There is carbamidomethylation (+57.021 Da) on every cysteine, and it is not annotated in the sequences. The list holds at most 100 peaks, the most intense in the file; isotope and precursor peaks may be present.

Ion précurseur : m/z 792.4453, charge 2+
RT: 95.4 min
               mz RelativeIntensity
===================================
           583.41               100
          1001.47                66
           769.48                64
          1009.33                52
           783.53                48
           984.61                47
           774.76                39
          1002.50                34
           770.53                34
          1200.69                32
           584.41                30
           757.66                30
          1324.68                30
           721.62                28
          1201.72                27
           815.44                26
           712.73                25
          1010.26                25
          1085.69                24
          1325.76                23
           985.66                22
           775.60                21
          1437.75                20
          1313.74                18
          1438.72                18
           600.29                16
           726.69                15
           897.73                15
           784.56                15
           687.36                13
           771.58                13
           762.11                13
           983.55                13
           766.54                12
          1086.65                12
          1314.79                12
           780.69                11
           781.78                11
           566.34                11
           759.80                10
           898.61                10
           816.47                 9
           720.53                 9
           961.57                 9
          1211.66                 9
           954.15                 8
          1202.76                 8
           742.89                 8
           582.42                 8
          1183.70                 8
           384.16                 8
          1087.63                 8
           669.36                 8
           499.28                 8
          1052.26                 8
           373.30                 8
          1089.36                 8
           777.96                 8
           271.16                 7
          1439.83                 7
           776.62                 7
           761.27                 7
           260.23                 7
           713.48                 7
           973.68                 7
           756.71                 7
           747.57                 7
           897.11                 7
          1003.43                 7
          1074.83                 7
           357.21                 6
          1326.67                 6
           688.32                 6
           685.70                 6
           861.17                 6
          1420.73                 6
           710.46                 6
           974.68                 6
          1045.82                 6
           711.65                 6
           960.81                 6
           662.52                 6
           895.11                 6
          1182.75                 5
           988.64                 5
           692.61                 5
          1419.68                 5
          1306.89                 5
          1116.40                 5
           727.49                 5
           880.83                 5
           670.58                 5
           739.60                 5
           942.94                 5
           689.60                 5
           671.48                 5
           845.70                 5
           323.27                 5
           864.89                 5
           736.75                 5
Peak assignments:
  260.23 y2
  271.16 b3
  373.30 y3
  384.16 b4
  499.28 b5
  566.34 y5-NH3
  582.42 b6-H2O
  583.41 y5
  584.41 y5 M+1
  600.29 b6
  669.36 b7-H2O
  687.36 b7
  688.32 b7 M+1
  721.62 y12^2+
  769.48 y6
  770.53 y6 M+1
  783.53 p-H2O^2+
  815.44 b8
  816.47 b8 M+1
  983.55 b9-H2O
  984.61 y8
  985.66 y8 M+1
  1001.47 b9
  1002.50 b9 M+1
  1085.69 y9
  1086.65 y9 M+1
  1183.70 y10-NH3 or a11
  1200.69 y10
  1201.72 y10 M+1
  1211.66 b11
  1313.74 y11
  1314.79 y11 M+1
  1324.68 b12
  1325.76 b12 M+1
  1419.68 b13-H2O
  1420.73 b13-NH3
  1437.75 b13
  1438.72 b13 M+1
First choice: AAQLDTSQWPLLLK
Chance of being right: 99%
Mods: none | Share of listed intensity explained: 59% | Cleavages seen: 11 of 13 | Species: Rattus norvegicus | Precursor neutral mass: 1582.876 Da | Stretches of unproven order: P10-L11

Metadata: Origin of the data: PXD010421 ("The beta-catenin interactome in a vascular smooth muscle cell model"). Sample organism: Rattus norvegicus. Sample details: strain: A10 (ATCC CRL-1476); material: aortic vascular smooth muscle cells; medium: high glucose DMEM with 10% fetal bovine serum; treatment: anti-beta-catenin antibody pull-down; extract: immunoprecipitate eluate. Enzyme used for proteolysis: trypsin. Acquired on LTQ Orbitrap Elite with CID. Fragments were measured at unit resolution, so match them within 0.5 m/z.